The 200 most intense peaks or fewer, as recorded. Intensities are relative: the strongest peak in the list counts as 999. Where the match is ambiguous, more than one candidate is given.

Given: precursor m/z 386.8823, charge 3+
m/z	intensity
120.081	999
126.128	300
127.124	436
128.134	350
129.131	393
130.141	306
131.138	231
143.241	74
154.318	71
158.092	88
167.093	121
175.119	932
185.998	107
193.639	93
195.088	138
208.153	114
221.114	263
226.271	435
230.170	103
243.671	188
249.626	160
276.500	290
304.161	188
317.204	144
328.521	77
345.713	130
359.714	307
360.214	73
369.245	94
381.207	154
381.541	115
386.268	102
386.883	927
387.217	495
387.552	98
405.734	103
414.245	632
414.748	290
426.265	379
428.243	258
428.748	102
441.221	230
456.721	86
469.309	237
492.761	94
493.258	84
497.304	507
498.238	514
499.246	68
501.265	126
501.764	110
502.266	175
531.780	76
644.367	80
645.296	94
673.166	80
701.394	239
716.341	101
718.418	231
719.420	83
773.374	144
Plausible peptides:
#1 [+229.1629]-RGAFGHER | secure
Mods: a TMT 6/10/11-plex tag on the N-terminus | Bonds covered: 6 of 7 | Source protein: Thymidylate kinase (DTYMK, P23919) | Taxon: Homo sapiens | Precursor neutral mass: 1157.625 Da
Ions assigned:
y1 175.119
y2 304.161
y3 441.221
y3(2+) 221.114
y4 498.238
y4(2+) 249.626
y6 716.341
y7 773.374
b1(2+) 193.639
b5 718.418
b5(2+) 359.714
b6(2+) 428.243
b7(2+) 492.761
y1-NH3 158.092
b2-NH3 426.265
b3-NH3 497.304
b4-NH3 644.367
b5-NH3 701.394
p-NH3(3+) 381.207
p(3+) 386.883
internal GH-CO 167.093
internal GH 195.088
Imm-F 120.081
whole tag 230.170
tag reporter 126.128
tag reporter 127.124
tag reporter 128.134
tag reporter 129.131
tag reporter 130.141
tag reporter 131.138
b5(2+) 13C 360.214
p-NH3(3+) 13C 381.541
p(3+) 13C 387.217
p(3+) 13C2 387.552
b6(2+) 13C 428.748
b7(2+) 13C 493.258
y4 13C 499.246
b5 13C 719.420

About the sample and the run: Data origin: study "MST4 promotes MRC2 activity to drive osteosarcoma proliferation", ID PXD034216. The sample derives from Homo sapiens. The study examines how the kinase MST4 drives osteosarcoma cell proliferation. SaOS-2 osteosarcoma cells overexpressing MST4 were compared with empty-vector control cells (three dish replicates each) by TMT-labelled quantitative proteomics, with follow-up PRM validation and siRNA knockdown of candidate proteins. Digestion protease: trypsin. MS/MS on Orbitrap Fusion, fragmentation by HCD.